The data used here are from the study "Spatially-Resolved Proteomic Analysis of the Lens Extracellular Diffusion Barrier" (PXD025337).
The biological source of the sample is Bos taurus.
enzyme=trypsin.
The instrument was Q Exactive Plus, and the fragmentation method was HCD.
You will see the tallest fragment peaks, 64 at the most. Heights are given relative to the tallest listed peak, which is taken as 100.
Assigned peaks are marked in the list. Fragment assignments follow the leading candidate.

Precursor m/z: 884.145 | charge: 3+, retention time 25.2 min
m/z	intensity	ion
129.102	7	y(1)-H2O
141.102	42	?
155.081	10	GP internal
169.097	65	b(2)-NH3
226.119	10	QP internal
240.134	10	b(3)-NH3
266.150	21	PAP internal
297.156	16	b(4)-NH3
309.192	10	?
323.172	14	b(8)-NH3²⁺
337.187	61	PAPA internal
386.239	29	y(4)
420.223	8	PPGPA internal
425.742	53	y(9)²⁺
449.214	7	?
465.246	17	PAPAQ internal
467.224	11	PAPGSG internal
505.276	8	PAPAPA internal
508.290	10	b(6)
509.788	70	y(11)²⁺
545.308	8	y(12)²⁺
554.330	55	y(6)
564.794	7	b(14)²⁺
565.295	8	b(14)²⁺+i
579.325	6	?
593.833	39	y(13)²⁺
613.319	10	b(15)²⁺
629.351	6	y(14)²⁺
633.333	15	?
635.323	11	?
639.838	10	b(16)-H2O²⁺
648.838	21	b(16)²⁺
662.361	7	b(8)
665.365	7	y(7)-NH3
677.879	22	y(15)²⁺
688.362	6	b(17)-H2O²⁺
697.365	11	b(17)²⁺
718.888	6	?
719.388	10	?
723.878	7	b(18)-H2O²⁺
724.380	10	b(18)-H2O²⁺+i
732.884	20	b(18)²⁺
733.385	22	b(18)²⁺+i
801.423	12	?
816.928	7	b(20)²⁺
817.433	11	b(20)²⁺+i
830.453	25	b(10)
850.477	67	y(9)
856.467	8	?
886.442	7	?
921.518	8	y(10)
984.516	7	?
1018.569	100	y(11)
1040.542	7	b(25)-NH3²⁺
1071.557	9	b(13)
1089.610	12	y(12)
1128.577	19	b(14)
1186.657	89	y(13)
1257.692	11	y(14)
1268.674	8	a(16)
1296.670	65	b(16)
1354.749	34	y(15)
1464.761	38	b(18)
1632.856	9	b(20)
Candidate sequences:
- GKAGPPPGPAPGSGPAPAPAPAPAQPAPAAK: confident, 99%
Modified residues: none | Molecular formula: C120H188N34O34 | Calculated mass: 2649.4027 Da | Intensity explained: 90% | Backbone bonds with an ion: 15 of 30 | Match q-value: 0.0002 | Taxon: Bos taurus | Neutral mass: 2649.413 Da